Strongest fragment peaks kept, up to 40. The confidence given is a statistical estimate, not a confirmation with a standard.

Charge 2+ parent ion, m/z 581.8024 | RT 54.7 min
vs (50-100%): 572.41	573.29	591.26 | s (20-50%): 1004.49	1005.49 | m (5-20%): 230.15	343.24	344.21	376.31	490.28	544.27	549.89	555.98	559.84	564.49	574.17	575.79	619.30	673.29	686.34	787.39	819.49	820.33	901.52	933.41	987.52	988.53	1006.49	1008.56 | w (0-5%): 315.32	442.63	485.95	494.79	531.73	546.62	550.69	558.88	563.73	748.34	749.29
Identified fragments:
y_3 +NSR 376.31
y_5 +NT 591.26
y_7 +ND 820.33
b_1 +[TMT6plex]-I 343.24
b_3 +ND 572.41
b_4 +N 686.34
b_5 +T 787.39
b_6 +N 901.52
b_7 +S 988.53
y_4-H2O++ 230.15
a_1 315.32
a_3 544.27
Leading candidate: [TMT6plex]-INDNTNSR
How sure: very strong
Modified residues: a TMT 6/10/11-plex tag on the N-terminus
Calculated monoisotopic mass: 1161.5941 Da
Mass error: -3.3 ppm
Specificity: one end was not made by the enzyme
Residues whose order the peaks leave open: N2-D3

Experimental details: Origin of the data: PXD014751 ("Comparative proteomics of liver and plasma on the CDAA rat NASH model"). This one is from Rattus norvegicus. Liver homogenised, or plasma depleted of six abundant proteins; SDS denaturation, TCEP/iodoacetamide, acetone precipitation, trypsin/LysC digest, TMT labelling, high-pH reversed-phase fractionation into 8 fractions; nanoLC C18 75 cm, Orbitrap Fusion Lumos SPS-MS3. Recorded for this sample: strain: Han Wistar (RjHan:WI); time: 12 weeks on diet; diet: CDAA and CSAA animals mixed in one TMT plex. The enzyme used for digestion was trypsin. MS2 spectra: CID, acquired on Orbitrap Fusion Lumos. The fragment scans are low resolution (about ±0.5 m/z).